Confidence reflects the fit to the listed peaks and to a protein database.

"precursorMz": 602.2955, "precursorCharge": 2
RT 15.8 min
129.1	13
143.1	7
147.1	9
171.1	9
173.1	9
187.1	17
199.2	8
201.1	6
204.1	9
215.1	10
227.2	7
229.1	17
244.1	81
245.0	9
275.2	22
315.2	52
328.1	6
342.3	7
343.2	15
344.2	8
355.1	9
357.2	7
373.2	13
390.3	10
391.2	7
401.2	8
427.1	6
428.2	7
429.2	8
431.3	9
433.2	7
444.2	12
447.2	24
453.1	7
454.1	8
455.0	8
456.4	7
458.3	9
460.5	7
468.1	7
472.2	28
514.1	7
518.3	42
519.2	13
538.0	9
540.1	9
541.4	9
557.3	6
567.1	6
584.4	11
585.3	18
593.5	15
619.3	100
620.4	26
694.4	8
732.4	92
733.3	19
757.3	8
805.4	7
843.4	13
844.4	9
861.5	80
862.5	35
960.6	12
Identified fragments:
b2 129.1
y1 147.1
y2-NH3 187.1
y2 204.1
b3 244.1
y3 275.2
a4 315.2
b4 343.2
y4-NH3 373.2
y4 390.3
y5-H2O 429.2
y9^2 431.3
a5 444.2
y5 447.2
b5-H2O 454.1
b5 472.2
y6 518.3
y6 13C 519.2
a6 557.3
b6 585.3
precursor-H2O^2 593.5
y7 619.3
y7 13C 620.4
y8 732.4
y8 13C 733.3
b8 757.3
y9-H2O 843.4
y9-H2O 13C 844.4
y9 861.5
y9 13C 862.5
y10 960.6
Match: AGDVEITAGDAGK
Reliability: uncertain
Alternative assignments: AGDVELTAGDAGK (uncertain)
Measured neutral mass: 1202.576 Da

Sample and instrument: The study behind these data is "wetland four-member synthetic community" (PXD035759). Sample conditions: organism: Ruminiclostridium cellulolyticum + Desulfovibrio vulgaris + Methanospirillum hungatei + Methanosaeta concilii; strain: H10 + Hildenborough + JF-1 + GP6; material: cells (quad-culture cell pellet); medium: modified VM medium with 10 g/L cellulose. Protease for the digest: trypsin. The spectra come from LTQ Orbitrap Elite, and fragmentation was by HCD. Fragment m/z values are accurate only to about 0.5.